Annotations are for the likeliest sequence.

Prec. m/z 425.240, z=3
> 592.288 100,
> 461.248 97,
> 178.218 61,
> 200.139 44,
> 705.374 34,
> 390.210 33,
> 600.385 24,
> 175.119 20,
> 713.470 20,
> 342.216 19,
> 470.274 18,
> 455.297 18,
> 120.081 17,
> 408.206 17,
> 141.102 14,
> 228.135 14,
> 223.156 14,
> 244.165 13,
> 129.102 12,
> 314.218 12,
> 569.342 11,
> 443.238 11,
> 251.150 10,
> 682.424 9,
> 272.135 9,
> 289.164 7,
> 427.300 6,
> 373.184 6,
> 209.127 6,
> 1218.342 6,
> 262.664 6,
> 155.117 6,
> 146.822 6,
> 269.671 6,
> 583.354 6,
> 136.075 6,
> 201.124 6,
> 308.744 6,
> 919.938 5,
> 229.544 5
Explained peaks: y1 +R (175.119), y2 +N (289.164), y3 +T (390.210), y4 +A (461.248), y5 +M (592.288), y6 +I (705.374), b2 +NI (228.135), b3 +K[+114.0429] (470.274), b4 +V (569.342), b5 +I (682.424), y2-NH3 (272.135), y3-NH3 (373.184), y4-H2O (443.238), a2 (200.139), internal K[+114.0429]V-CO (314.218), internal K[+114.0429]V (342.216), internal IK[+114.0429]V (455.297)
Best match: NIK[+114.0429]VIMATNR
Assignment confidence: low
Not ruled out: NIK[+114.0429]VLMATNR, low
The I/L forms fit the peaks equally well.
Observed mass: 1272.698 Da

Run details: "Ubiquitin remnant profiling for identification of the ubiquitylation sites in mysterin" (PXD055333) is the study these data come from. The biological source of the sample is Homo sapiens. Experimental condition: strain: HEK293T; material: cells; extract: K-ε-GG ubiquitin remnant peptide enrichment. The digesting enzyme was trypsin. For these measurements the instrument was Orbitrap Fusion Lumos and fragmentation was done by HCD.